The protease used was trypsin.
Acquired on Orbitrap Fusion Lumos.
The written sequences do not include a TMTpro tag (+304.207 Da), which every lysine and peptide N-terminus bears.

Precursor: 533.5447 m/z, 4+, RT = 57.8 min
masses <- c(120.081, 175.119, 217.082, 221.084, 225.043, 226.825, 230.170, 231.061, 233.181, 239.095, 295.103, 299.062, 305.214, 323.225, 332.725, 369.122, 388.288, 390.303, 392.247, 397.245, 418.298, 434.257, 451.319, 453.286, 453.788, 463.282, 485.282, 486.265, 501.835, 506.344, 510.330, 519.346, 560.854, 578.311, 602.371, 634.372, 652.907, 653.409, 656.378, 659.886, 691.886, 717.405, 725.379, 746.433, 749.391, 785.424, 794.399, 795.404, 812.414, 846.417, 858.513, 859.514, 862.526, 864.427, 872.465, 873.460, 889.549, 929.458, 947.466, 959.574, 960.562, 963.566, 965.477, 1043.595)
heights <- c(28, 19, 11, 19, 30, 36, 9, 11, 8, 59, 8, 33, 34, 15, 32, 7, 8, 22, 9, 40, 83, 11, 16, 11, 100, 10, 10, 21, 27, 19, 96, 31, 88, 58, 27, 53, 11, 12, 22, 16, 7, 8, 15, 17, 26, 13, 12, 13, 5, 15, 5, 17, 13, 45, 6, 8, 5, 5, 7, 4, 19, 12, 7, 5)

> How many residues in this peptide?
Number of residues: 13.

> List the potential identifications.
LTDDDM[Oxidation]TIIEGKR
Chance of being right: 99%

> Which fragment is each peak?
y1 = 175.119; internal-TD = 217.082; internal-DD = 231.061; intact tag = 305.214; y3²⁺ = 332.725; a1 = 390.303; y4²⁺ = 397.245; b1 = 418.298; y5²⁺ = 453.788; y6²⁺ = 510.330; b2 = 519.346; y7²⁺ = 560.854; b3 = 634.372; y9-CH4SO²⁺ = 659.886; y9²⁺ = 691.886; b5-H2O = 846.417; b5 = 864.427; y5-NH3 = 889.549; b6-CH4SO = 947.466

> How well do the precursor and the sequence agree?
Expected m/z 533.5445; deviation +0.4 ppm.